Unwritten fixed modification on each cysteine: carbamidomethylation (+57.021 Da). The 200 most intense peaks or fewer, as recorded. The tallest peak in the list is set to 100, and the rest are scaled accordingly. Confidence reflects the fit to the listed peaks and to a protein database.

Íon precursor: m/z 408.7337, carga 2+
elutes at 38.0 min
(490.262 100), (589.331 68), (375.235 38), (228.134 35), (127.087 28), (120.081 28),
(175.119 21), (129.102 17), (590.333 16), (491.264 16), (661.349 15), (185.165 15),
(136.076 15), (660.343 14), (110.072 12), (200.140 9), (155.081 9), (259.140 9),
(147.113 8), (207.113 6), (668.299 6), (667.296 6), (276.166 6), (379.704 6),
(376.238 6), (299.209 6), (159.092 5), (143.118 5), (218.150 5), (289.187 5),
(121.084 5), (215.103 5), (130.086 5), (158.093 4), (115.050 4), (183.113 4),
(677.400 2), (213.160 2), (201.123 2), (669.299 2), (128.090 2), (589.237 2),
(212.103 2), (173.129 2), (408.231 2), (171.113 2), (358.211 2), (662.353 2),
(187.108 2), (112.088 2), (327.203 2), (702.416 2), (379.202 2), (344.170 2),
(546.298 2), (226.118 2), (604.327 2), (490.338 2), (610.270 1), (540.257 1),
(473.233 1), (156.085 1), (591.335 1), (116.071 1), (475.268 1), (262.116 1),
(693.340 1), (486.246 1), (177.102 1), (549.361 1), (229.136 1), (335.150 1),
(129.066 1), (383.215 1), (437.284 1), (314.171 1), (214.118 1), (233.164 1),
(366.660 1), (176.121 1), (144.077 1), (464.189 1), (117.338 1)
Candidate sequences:
1. GGLVDVTR - 99%
PTMs: none
Elemental formula: C34H61N11O12
Mass error: +3.3 ppm
Protein match: LCCL domain-containing protein (CRISPLD2, A0ABI7WHY0)
Protein positions: 345-352
Fragment annotation: 175.119 [y1] | 276.166 [y2] | 375.235 [y3] | 490.262 [y4] | 589.331 [y5] | 702.416 [y6] | 115.050 [b2] | 228.134 [b3] | 327.203 [b4] | 158.093 [y1-NH3] | 259.140 [y2-NH3] | 358.211 [y3-NH3] | 473.233 [y4-NH3] | 200.140 [a3] | 299.209 [a4] | 143.118 [internal GL-CO] | 171.113 [internal GL] | 173.129 [internal VT-CO] | 183.113 [internal VT-H2O] | 185.165 [internal LV-CO] | 187.108 [internal VD-CO] | 201.123 [internal VT] | 213.160 [internal LV] | 215.103 [internal VD] | 314.171 [internal VDV] | 112.088 [imm(R-NH3)] | 176.121 [y1 M+1] | 229.136 [b3 M+1] | 376.238 [y3 M+1] | 491.264 [y4 M+1] | 590.333 [y5 M+1] | 591.335 [y5 M+2]

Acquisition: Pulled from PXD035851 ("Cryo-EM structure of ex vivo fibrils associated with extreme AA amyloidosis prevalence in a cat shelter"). This sample is of Felis catus origin. Sample conditions: strain: domestic short hair; material: kidney; health: AA amyloidosis with renal failure; setting: animal shelter. Enzymatic digestion was performed using trypsin. Measured on Q Exactive (HCD).